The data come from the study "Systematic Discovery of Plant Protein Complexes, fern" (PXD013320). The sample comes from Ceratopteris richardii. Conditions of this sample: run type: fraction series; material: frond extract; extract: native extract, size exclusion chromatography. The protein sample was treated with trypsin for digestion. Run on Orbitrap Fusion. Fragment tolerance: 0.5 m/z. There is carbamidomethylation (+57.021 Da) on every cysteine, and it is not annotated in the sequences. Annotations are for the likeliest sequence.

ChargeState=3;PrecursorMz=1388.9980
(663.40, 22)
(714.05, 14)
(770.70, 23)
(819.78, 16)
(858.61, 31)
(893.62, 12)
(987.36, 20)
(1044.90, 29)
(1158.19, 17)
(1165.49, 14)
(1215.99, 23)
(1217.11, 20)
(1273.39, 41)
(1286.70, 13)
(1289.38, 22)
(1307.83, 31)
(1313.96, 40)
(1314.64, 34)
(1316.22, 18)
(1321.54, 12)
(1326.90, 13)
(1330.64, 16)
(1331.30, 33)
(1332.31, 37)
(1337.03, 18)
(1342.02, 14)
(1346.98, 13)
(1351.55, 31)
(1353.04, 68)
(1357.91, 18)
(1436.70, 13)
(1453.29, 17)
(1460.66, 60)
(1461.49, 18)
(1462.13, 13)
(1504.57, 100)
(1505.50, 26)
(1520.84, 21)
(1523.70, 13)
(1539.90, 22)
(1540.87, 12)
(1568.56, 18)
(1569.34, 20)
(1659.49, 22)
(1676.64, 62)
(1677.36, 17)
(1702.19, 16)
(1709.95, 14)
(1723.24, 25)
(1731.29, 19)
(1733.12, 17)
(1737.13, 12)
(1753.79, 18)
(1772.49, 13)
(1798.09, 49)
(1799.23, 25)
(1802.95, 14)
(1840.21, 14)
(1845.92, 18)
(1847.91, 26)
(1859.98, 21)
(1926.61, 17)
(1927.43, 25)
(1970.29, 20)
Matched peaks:
858.61	y8
1165.49	y11
663.40	y12²⁺
714.05	y13²⁺
1539.90	y14
770.70	y14²⁺
1044.90	y19²⁺
1158.19	y21²⁺
1215.99	y22²⁺
1273.39	y23²⁺
1330.64	y24²⁺
1460.66	y26²⁺
1504.57	y27²⁺
1568.56	y28²⁺
1676.64	y30²⁺
1798.09	y32²⁺
1926.61	y35²⁺
1970.29	y36²⁺
1351.55	y37³⁺
1753.79	b32²⁺
1307.83	y12-H2O or y36-H2O³⁺
1313.96	b24²⁺ or y36³⁺
1540.87	y14 iso1
Peptide candidates:
  IISGTVDQSEQSFLDDDQVNDGYVLTCVAHPTSDVVIK	very strong
Modifications: only the fixed ones; Theoretical neutral mass: 4163.9845 Da; Error: -3.0 ppm; Explained intensity: 46%; From protein: Ferredoxin (KP509_13G078000, A0A8T2TH41); Measured neutral mass: 4163.972 Da; Residues whose order the peaks leave open: G4-V6, D7-Q8, S9-E10, F13-L14, Q18-V19, N20-V24, V28-H30, P31-T32, S33-K38